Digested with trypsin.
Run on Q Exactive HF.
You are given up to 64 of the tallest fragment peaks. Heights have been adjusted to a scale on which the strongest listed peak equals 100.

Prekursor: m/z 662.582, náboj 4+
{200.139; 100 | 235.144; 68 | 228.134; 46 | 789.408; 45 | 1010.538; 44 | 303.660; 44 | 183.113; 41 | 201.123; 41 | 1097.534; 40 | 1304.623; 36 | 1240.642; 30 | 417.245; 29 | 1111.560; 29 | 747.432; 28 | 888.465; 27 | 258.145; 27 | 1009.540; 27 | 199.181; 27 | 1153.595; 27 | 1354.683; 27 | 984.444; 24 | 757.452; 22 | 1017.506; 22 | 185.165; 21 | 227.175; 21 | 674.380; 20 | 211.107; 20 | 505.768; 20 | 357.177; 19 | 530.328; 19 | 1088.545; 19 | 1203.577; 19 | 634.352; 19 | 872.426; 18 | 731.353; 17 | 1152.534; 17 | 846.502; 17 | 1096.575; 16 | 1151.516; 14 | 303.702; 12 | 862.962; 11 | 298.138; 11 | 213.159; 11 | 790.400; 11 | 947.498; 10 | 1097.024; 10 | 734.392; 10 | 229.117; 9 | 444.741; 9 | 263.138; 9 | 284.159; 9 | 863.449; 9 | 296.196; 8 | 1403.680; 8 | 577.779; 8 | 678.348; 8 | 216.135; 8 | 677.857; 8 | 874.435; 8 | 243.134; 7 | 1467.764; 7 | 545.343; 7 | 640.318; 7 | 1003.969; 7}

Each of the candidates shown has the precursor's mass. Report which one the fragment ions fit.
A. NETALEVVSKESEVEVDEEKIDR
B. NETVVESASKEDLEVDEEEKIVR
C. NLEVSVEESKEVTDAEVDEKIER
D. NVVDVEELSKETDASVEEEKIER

C, i.e. NLEVSVEESKEVTDAEVDEKIER.

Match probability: 99%
What each peak is:
417.25	y3
545.34	y4
674.38	y5
789.41	y6
888.47	y7
444.74	y7(2+)
1017.51	y8
1088.55	y9
1203.58	y10
1304.62	y11
1403.68	y12
874.44	y15(2+)
731.35	y19(3+)
228.13	b2
357.18	b3
211.11	b2-NH3
1097.53	b10-H2O
200.14	a2